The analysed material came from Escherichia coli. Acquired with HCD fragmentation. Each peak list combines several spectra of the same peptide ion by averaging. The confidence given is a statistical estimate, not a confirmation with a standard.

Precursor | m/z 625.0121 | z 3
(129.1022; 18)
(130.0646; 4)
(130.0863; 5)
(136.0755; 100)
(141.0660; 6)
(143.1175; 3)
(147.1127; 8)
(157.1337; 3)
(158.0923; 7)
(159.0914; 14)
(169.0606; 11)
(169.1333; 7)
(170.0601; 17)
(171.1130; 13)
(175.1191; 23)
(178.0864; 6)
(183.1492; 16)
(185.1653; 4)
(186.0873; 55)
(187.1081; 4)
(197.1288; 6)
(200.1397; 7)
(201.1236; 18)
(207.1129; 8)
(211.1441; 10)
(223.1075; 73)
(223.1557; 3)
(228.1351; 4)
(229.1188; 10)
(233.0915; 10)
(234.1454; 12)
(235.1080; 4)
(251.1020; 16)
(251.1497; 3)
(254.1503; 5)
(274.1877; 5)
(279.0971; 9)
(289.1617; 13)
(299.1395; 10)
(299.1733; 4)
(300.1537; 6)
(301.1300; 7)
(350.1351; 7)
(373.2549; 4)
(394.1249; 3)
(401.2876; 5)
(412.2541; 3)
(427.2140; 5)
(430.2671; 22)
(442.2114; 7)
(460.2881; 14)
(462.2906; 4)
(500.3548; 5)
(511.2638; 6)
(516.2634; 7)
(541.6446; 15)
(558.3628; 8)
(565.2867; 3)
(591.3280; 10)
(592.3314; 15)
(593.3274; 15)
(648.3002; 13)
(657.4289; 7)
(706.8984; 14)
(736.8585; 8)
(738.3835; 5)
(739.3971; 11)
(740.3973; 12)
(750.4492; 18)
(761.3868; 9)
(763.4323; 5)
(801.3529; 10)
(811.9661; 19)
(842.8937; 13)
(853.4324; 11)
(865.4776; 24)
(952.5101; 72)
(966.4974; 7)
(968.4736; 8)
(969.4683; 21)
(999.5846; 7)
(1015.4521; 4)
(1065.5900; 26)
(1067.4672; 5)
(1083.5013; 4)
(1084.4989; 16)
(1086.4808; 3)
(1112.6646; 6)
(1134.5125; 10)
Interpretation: SYPIYHIDNIVKPVSK - very high
Mods: none
Elemental formula: C88H137N21O24
Theoretical neutral mass: 1872.0145 Da
Protein's organism: Escherichia coli
Marked peaks:
129.1022: y1-H2O
130.0863: y1-NH3
136.0755: Y immonium
147.1127: y1
223.1075: a2
233.0915: b2-H2O
234.1454: y2
251.1020: b2
412.2541: y4-H2O
430.2671: y4
511.2638: int. PIYH
541.6446: y14³⁺
558.3628: y5
657.4289: y6
706.8984: y12²⁺
763.4323: y13²⁺
811.9661: y14²⁺
999.5846: y9
1086.4808: b9-NH3
1112.6646: y10